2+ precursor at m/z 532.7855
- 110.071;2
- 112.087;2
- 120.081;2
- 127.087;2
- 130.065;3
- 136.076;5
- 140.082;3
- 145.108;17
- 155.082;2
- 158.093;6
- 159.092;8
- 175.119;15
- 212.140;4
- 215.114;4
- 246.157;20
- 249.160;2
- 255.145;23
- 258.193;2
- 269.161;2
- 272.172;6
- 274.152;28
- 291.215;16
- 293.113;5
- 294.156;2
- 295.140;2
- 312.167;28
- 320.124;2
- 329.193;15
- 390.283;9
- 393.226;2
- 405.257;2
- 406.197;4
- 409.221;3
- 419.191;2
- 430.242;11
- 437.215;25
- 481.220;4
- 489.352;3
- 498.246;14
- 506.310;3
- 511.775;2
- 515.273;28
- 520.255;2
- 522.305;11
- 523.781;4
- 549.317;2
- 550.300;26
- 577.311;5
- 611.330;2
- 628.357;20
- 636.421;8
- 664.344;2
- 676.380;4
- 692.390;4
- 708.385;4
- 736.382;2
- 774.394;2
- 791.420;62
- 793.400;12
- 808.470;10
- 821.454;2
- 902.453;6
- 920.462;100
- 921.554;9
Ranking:
* (itraq4)-EYLWGPR: 0.99
Elemental formula: C48[13C]3H73N12[15N]O12
Theoretical neutral mass: 1063.5573 Da
Mass error: -0.8 ppm
Intensity explained: 61%
Cleavages seen: 6 of 6
Observed mass: 1063.556 Da
Fragment annotation:
| m/z | ion |
|---|---|
| 112.087 | imm R-NH3 |
| 127.087 | GP-CO internal |
| 136.076 | imm Y |
| 145.108 | tag ion |
| 155.082 | GP internal |
| 158.093 | y1-NH3 |
| 159.092 | imm W |
| 175.119 | y1 |
| 246.157 | a1 |
| 255.145 | y2-NH3 |
| 272.172 | y2 |
| 274.152 | b1 |
| 312.167 | y3-NH3 |
| 329.193 | y3 |
| 409.221 | a2 |
| 437.215 | b2 |
| 498.246 | y4-NH3 |
| 515.273 | y4 |
| 520.255 | YLWG internal |
| 522.305 | a3 |
| 523.781 | parent-H2O²⁺ |
| 550.300 | b3 |
| 611.330 | y5-NH3 |
| 628.357 | y5 |
| 708.385 | a4 |
| 736.382 | b4 |
| 774.394 | y6-NH3 |
| 791.420 | y6 |
| 793.400 | b5 |

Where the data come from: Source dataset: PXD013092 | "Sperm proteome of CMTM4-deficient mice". Source species: Mus musculus. Conditions of this sample: material: sperm; itraq mix: Cmtm4 knockout and wild type. The peptides come from proteins digested with trypsin. What were the spectra measured on? Q Exactive.